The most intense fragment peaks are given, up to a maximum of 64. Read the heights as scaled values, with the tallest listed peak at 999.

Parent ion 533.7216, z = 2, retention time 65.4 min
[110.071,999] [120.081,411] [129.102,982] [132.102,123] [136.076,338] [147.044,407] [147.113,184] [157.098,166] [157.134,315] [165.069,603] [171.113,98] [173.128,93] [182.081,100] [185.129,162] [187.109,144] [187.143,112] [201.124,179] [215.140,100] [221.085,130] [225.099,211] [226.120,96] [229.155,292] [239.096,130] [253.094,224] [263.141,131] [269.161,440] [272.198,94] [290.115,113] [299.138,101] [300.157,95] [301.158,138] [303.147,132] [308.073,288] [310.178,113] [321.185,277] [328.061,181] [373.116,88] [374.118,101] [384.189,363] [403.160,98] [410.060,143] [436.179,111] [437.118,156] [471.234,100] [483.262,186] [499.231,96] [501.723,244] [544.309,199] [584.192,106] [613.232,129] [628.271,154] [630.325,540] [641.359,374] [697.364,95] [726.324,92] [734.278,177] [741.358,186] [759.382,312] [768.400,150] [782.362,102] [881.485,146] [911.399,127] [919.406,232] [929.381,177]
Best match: M[+15.9949]C[+57.0215]EFVDHL
Confidence: 99%
Also possible: none close
Modifications: oxidation on M1 and carbamidomethylation on C2
Chemical formula: C45H67N11O15S2
Theoretical neutral mass: 1065.4260 Da
Error: +2.5 ppm
Matched intensity: 34%
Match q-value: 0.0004
Source protein: Mitochondrial enolase superfamily member 1 (enosf1, F1Q510)
Location: 383-390
Neutral mass: 1065.429 Da
Peaks accounted for:
m/z 110.071: H immonium
m/z 120.081: F immonium
m/z 132.102: y1
m/z 269.161: y2
m/z 308.073: b2
m/z 384.189: y3
m/z 437.118: b3
m/z 483.262: y4
m/z 499.231: internal-FVDH
m/z 501.723: p-CH4SO(2+)
m/z 584.192: b4
m/z 630.325: y5
m/z 741.358: y6-H2O
m/z 759.382: y6
m/z 919.406: y7

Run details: Organism of origin: Danio rerio. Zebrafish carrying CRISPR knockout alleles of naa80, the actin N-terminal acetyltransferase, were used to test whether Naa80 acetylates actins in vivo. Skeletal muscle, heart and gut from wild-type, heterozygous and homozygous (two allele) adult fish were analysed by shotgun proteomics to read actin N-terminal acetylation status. Recorded for this sample: material: gut; genotype: wild type. Proteins were cut into peptides with trypsin. Precursors were fragmented using HCD; instrument: Orbitrap Exploris 480.